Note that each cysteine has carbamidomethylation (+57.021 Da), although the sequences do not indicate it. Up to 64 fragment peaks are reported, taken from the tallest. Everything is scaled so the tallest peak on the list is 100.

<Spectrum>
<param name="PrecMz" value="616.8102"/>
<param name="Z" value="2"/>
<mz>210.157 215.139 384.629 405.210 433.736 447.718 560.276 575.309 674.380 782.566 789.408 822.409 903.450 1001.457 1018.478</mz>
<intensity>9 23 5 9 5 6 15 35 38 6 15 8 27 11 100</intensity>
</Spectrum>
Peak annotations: y5 at 575.309, y6 at 674.380, y7 at 789.408, y8 at 903.450, y9 at 1018.478, b2 at 215.139, y9-NH3 at 1001.457
Call: TIDNDVALTDR
ID confidence: secure
Chemical formula: C50H85N15O21; Monoisotopic mass: 1231.6044 Da; Explained intensity: 80%; Cleavages seen: 5 of 10; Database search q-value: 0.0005; Protein: ATP-dependent 6-phosphofructokinase (pfkA, A0ABT6EWD6)

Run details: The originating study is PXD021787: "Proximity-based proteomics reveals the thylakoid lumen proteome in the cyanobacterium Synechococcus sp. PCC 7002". The study's record names Synechococcus sp. and Picosynechococcus sp. PCC 7002. Sample conditions: strain: PCC 7002; material: cells; medium: A+ medium, 37 °C, continuous light; treatment: biotin-phenol 2.5 mM 30 min then H2O2 10 mM 1 min (APEX2 labelling); extract: streptavidin enrichment of biotinylated proteins, on-bead trypsin digest. The proteins had been digested by trypsin. Instrument of acquisition: Q Exactive HF-X. Fragment peaks have been charge-reduced to 1+ wherever their charge could be determined.